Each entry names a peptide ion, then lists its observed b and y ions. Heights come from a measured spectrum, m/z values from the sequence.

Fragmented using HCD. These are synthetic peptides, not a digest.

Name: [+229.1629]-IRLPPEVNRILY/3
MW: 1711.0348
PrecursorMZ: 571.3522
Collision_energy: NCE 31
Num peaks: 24
182.081 400 y_1
250.181 949 b_2++
295.165 233 y_2
306.723 316 b_3++
343.254 100 b_1
355.250 150 b_4++
403.776 83 b_5++
468.297 616 b_6++
499.355 166 b_2
517.832 383 b_7++
550.809 782 y_9++
574.853 316 b_8++
612.439 100 b_3
652.904 67 b_9++
678.393 300 y_5
685.401 83 y_11++
709.446 50 b_10++
765.988 83 b_11++
777.462 849 y_6
906.504 316 y_7
935.588 50 b_6
1003.557 999 y_8
1100.610 882 y_9
1213.694 100 y_10

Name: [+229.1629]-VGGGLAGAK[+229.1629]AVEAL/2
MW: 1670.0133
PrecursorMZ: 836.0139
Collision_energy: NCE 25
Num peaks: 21
329.239 220 b_1
386.260 40 b_2
443.282 30 b_3
500.303 20 b_4
585.374 170 b_9++
613.387 80 b_5
620.893 190 b_10++
670.427 599 b_11++
684.424 120 b_6
734.948 999 b_12++
741.446 30 b_7
770.467 829 b_13++
812.483 50 b_8
859.545 40 y_6
930.582 30 y_7
987.604 80 y_8
1058.641 50 y_9
1171.725 20 y_10
1228.746 20 y_11
1285.768 20 y_12
1342.789 130 y_13

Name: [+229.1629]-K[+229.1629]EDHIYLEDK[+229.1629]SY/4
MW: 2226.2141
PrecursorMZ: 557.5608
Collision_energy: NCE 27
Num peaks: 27
182.081 80 y_1
269.113 120 y_2
323.524 100 b_4+++
358.739 10 b_2++
361.218 280 b_5+++
415.573 569 b_6+++
416.252 230 b_3++
435.724 20 y_5++
453.268 250 b_7+++
484.782 999 b_4++
492.266 50 y_6++
496.282 260 b_8+++
534.624 210 b_9+++
541.324 749 b_5++
573.798 30 y_7++
622.856 360 b_6++
626.371 120 y_3
630.340 20 y_8++
653.710 190 b_10+++
679.398 80 b_7++
682.721 60 b_11+++
741.398 190 y_4
743.919 20 b_8++
801.432 20 b_9++
870.441 180 y_5
983.525 100 y_6
1146.588 30 y_7

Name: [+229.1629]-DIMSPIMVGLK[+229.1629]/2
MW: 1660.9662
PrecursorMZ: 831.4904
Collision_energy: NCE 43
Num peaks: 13
345.197 999 b_1
376.276 210 y_1
458.281 400 b_2
489.360 60 y_2
546.381 180 y_3
589.322 270 b_3
645.450 80 y_4
676.354 210 b_4
773.406 40 b_5
776.490 60 y_5
886.491 90 b_6
986.627 30 y_7
1017.531 30 b_7